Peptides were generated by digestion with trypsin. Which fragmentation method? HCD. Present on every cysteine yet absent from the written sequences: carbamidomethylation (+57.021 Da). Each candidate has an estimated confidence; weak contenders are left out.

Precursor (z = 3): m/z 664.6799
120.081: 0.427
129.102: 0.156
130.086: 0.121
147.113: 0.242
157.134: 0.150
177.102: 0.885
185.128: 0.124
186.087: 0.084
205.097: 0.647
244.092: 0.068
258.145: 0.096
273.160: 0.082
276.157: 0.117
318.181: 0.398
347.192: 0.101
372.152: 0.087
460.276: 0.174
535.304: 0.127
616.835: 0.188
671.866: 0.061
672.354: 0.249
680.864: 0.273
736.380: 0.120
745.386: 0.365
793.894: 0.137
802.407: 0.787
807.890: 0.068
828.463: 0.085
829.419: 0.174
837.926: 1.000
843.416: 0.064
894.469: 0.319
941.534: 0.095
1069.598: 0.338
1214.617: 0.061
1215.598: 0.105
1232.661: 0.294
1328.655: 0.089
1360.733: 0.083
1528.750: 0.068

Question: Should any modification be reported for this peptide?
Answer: No reportable modification.

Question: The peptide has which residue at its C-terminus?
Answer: Lysine, K.

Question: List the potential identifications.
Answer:
#1 GFLANEQYGALRPDLAEK (prob. 0.99)

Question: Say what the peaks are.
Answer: 120.081 (immonium F) | 129.102 (y(1)-18) | 130.086 (y(1)-17) | 147.113 (y(1)) | 157.134 (int. LA-28) | 177.102 (a(2)) | 185.128 (int. LA) | 186.087 (int. AN) | 205.097 (b(2)) | 244.092 (int. NE) | 258.145 (y(2)-18) | 276.157 (y(2)) | 318.181 (b(3)) | 347.192 (y(3)) | 372.152 (int. NEQ) | 460.276 (y(4)) | 535.304 (y(10)^2) | 616.835 (y(11)^2) | 671.866 (y(12)-18^2) | 672.354 (y(6)) | 680.864 (y(12)^2) | 736.380 (y(13)-18^2) | 745.386 (y(13)^2) | 793.894 (y(14)-17^2) | 802.407 (y(14)^2) | 828.463 (y(7)) | 829.419 (y(15)-17^2) | 837.926 (y(15)^2) | 894.469 (y(16)^2) | 941.534 (y(8)) | 1069.598 (y(10)) | 1232.661 (y(11)) | 1360.733 (y(12))

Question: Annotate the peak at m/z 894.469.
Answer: m/z 894.469, ion y(16)^2, the last 16 residues (LANEQYGALRPDLAEK), charge 2+.

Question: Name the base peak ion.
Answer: Ion: y(15)^2. m/z: 837.926. Corresponds to the last 15 residues (ANEQYGALRPDLAEK), charge 2+.

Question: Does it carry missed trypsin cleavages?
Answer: Missed cleavages: none.

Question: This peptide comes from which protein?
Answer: 5'(3')-deoxyribonucleotidase, cytosolic type (Nt5c, Q9JM14, Mus musculus), residues 45 to 62.